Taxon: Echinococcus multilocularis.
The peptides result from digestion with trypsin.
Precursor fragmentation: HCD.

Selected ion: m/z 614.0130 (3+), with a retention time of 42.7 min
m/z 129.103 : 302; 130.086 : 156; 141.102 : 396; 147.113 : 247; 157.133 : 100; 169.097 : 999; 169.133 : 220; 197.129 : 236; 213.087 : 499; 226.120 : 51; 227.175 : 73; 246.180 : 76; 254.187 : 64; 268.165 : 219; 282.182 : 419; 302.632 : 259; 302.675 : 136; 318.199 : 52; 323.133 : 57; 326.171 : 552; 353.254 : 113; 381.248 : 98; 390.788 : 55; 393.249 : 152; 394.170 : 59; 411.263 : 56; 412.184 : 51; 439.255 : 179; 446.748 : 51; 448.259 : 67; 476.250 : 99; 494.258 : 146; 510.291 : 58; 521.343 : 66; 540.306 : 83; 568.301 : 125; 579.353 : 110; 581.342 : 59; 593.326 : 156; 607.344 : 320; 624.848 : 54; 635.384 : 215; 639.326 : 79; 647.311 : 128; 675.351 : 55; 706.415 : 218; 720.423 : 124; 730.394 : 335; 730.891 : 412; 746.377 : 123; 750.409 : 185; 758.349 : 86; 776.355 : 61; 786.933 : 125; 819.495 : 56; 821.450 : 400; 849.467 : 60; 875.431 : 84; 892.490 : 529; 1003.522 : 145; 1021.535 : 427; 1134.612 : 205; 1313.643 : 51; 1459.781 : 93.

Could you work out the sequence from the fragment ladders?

Precursor m/z = 614.0130, charge = 3+, neutral mass = 1839.017 Da.

y ions in order from the C-terminus, measured from water plus a proton (19.018):
y1 147.113: +128.095 = K
y2 246.180: +99.067 = V
y3 393.249: +147.069 = F
y4 521.343: +128.094 = K
y5 635.384: +114.041 = N
y6 750.409: +115.025 = D
y7 821.450: +71.041 = A
y8 892.490: +71.040 = A
y9 1021.535: +129.045 = E
y10 1134.612: +113.077 = L/I
y? 1459.781: +325.169 = a gap, not read here
From the last y ion to the whole peptide (MH+): 380.24 = a gap, not read here

b-ion ladder, read starting at the N-terminus, from a single proton (1.007):
b2 197.129: +196.122 = maybe P + V; order not shown
b3 268.165: +71.036 = A
b4 381.248: +113.083 = L/I
b6 593.326: +212.078 = maybe D + P; order not shown
b7 706.415: +113.089 = L/I
b8 819.495: +113.080 = L/I

Sequence with mass gaps: [196.122 Da]AL[212.078 Da]LLEAADNKFVK. Leu and Ile weigh the same, so both are written L.

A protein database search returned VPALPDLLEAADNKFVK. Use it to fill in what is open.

Gap 196.122 -> VP (196.121)
Gap 212.078 -> PD (212.080)
Its calculated mass is 1839.014 Da, and the precursor gives 1839.017.

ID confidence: 99%
Ions assigned: 129.10 is y1-H2O, 130.09 is y1-NH3, 141.10 is int. PA-CO, 147.11 is y1, 169.10 is int. PA, 169.13 is a2, 197.13 is b2, 213.09 is int. PD, 227.18 is int. LL, 246.18 is y2, 268.17 is b3, 282.18 is int. PAL, 318.20 is y5(2+), 326.17 is int. LPD, 353.25 is a4, 381.25 is b4, 393.25 is y3, 439.26 is int. LPDL, 446.75 is y8(2+), 494.26 is int. PALPD, 521.34 is y4, 568.30 is int. PDLLE, 593.33 is b6, 607.34 is int. PALPDL, 635.38 is y5, 706.42 is b7, 730.39 is y13(2+), 730.89 is y13(2+) 13C, 750.41 is y6, 786.93 is y14(2+), 819.50 is b8, 821.45 is y7, 892.49 is y8, 1003.52 is y9-H2O, 1021.54 is y9, 1134.61 is y10, 1459.78 is y13